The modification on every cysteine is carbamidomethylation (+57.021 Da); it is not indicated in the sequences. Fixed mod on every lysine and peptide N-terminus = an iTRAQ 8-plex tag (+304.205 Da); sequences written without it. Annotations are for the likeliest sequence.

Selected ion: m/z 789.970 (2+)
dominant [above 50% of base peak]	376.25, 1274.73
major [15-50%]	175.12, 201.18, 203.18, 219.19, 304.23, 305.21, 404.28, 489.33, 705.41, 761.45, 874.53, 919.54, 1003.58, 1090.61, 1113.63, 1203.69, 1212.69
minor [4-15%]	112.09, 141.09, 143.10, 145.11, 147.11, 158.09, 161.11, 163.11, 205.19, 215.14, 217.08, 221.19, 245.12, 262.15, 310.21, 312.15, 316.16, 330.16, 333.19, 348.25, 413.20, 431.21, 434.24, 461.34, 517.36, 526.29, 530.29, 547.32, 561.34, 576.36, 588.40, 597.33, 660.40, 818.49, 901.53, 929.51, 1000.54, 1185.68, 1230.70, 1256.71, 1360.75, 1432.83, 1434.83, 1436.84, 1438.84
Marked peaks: 175.12 y1 +R; 262.15 y2 +S; 333.19 y3 +A; 434.24 y4 +T; 547.32 y5 +L; 660.40 y6 +I; 761.45 y7 +T; 874.53 y8 +L; 1003.58 y9 +E; 1090.61 y10 +S; 1203.69 y11 +L; 376.25 b1 +A; 489.33 b2 +L; 576.36 b3 +S; 705.41 b4 +E; 818.49 b5 +L; 919.54 b6 +T; 158.09 y1-17; 245.12 y2-17; 316.16 y3-17; 530.29 y5-17; 1185.68 y11-18; 901.53 b6-18; 348.25 a1; 461.34 a2; 215.14 LT internal; 217.08 SE internal; 312.15 LSE-18 internal; 330.16 LSE internal; 431.21 SELT internal; 112.09 imm. R-17
Best hit: ALSELTILTASR, 99%
PTMs: only the fixed ones | Calculated mass: 1577.9295 Da | Intensity explained: 50% | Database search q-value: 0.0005 | Source protein: Uncharacterized protein (PHATRDRAFT_31339, B7GEJ8) | Residues: 168-179 | Taxon: Phaeodactylum tricornutum | Neutral mass: 1577.925 Da

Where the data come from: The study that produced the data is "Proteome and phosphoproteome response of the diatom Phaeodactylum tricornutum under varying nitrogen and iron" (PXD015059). The sample under study is from Phaeodactylum tricornutum. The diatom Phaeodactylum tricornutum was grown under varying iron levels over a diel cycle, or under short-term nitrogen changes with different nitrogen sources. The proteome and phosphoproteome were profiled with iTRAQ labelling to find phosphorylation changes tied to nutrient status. Recorded for this sample: material: cells. Protease used: trypsin. The measurements were made on LTQ Orbitrap Velos.